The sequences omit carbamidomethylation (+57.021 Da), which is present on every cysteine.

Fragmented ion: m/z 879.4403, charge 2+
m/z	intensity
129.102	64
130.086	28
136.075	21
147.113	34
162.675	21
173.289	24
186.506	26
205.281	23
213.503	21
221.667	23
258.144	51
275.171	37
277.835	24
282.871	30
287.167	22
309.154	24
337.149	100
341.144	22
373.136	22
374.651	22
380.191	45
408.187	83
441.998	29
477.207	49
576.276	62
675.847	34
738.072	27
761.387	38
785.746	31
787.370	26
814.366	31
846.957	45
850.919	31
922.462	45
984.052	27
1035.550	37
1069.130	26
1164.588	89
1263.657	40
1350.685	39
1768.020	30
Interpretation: [-17.0265]-QAGPASVELKDDAAFQK
Conf.: almost certain, 99%
Other candidates: -
Modifications: cyclisation to pyroglutamate on the N-terminus
Formula: C77H120N20O27
Calculated monoisotopic mass: 1756.8632 Da
Explained intensity: 59%
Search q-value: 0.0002
From protein: Protein disulfide-isomerase (PDIA3, A0A671XUZ4)
Neutral mass: 1756.866 Da
Fragment ions:
mz,ion
337.149,b4
1164.588,y10
408.187,b5
129.102,y1-H2O
576.276,b7-H2O
258.144,y2-NH3
477.207,b6-H2O
922.462,y8
380.191,a5
1263.657,y11
1350.685,y12
1035.550,y9
275.171,y2
147.113,y1
675.847,y12²⁺
130.086,y1-NH3
309.154,a4
373.136,internal DDAA

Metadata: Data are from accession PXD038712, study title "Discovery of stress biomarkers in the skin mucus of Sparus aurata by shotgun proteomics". This one is from Sparus aurata. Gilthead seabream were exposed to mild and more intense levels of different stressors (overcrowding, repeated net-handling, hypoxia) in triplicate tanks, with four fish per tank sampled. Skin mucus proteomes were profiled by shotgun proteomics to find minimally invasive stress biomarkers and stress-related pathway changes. Experimental condition: material: skin mucus; treatment: hypoxia. Proteins were proteolysed with trypsin. The mass spectrometer was Q Exactive.